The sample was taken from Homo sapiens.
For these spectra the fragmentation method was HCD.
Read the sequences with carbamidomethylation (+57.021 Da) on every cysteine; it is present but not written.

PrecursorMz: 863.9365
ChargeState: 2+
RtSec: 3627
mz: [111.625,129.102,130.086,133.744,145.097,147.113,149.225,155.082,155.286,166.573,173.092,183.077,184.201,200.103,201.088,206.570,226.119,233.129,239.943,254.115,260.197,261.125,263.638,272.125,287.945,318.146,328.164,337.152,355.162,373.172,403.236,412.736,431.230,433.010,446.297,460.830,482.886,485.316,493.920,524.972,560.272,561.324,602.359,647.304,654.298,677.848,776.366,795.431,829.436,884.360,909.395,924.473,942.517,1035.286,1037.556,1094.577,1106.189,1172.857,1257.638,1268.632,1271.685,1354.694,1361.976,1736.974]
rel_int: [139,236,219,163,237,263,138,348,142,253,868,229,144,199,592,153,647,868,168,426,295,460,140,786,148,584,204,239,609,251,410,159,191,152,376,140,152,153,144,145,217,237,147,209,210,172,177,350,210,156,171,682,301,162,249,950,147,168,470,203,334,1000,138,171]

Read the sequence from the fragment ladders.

Precursor m/z 863.9365 at 2+ works out to 1725.858 Da neutral mass.

y series (read from the C-terminus; start 19.018, water plus a proton):
y1 147.113: +128.095 = K
y2 260.197: +113.084 = L/I
y4 446.297: +186.100 = a mass that would fit S + V
y5 561.324: +115.027 = D
y7 795.431: +234.107 = a mass that would fit A + Y, or F + S, or H + P
y8 924.473: +129.042 = E
y9 1037.556: +113.083 = L/I
y10 1094.577: +57.021 = G
y11 1257.638: +163.061 = Y
y12 1354.694: +97.056 = P
Subtract the last y ion from the whole peptide (MH+): 372.17 = tentatively W + W

b ladder, starting at 1.007 for a proton, read from the N-terminus:
b2 201.088: +200.081 = a mass that would fit A + E
b3 272.125: +71.037 = A
b4 373.172: +101.047 = T

Sequence with mass gaps: [200.081 Da]ATPYGLE[234.107 Da]D[186.100 Da]LK. Any L could be I.

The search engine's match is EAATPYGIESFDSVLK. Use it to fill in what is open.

200.081 = EA (calculated 200.080)
234.107 = SF (calculated 234.100)
186.100 = SV (calculated 186.100)
Total: 1725.846 Da calculated, 1725.858 Da from the precursor.

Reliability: very strong
Fragment ions:
129.10: y1-18
130.09: y1-17
147.11: y1
173.09: a2
183.08: b2-18
201.09: b2
233.13: internal PY-28
254.12: b3-18
260.20: y2
261.13: internal PY
272.13: b3
318.15: internal PYG
355.16: b4-18
373.17: b4
431.23: internal PYGI
446.30: y4
560.27: internal PYGIE
561.32: y5
647.30: internal PYGIES
677.85: y12^2+
795.43: y7
924.47: y8
1037.56: y9
1094.58: y10
1257.64: y11
1354.69: y12